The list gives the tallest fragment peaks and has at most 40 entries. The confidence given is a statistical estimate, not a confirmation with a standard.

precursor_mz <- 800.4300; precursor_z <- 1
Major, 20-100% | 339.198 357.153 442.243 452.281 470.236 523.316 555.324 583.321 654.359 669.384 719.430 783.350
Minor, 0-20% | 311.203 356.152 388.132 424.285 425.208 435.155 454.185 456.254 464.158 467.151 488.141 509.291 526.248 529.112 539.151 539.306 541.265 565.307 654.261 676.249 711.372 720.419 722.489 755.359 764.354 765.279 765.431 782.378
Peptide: MPAGLIAGA
Reliability: 95%
Competing matches: MQPLIAQ (prob. 5%)
The evidence is split between these peptides.
PTMs: none
Chemical formula: C35H61N9O10S
Theoretical neutral mass: 799.4262 Da
Precursor error: -4.4 ppm
Backbone bonds with an ion: 6 of 8
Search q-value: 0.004
Source protein: Transmembrane protein 14C (TMEM14C, Q9P0S9)
Position in protein: 87-95
Protein's organism: Homo sapiens
Order not shown by the fragments: P2-G4
Ions assigned (top candidate):
* 339.198 = internal PAGL
* 357.153 = b4
* 442.243 = a5
* 452.281 = internal PAGLI
* 470.236 = b5
* 523.316 = internal PAGLIA
* 555.324 = a6
* 565.307 = b6-H2O
* 583.321 = b6
* 654.359 = b7
* 669.384 = y8
* 711.372 = b8

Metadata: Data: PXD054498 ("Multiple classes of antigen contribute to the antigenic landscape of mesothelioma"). organism=Homo sapiens. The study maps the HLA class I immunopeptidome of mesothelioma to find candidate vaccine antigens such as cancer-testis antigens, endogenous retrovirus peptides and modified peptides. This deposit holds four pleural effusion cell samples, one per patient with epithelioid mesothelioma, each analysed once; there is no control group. Recorded for this sample: material: pleural effusion cells; clinical group: epithelioid malignant pleural mesothelioma; extract: HLA class I peptides (W6/32 immunoprecipitation). No protease was used to prepare these peptides. Instrument of acquisition: Bruker Daltonics timsTOF series.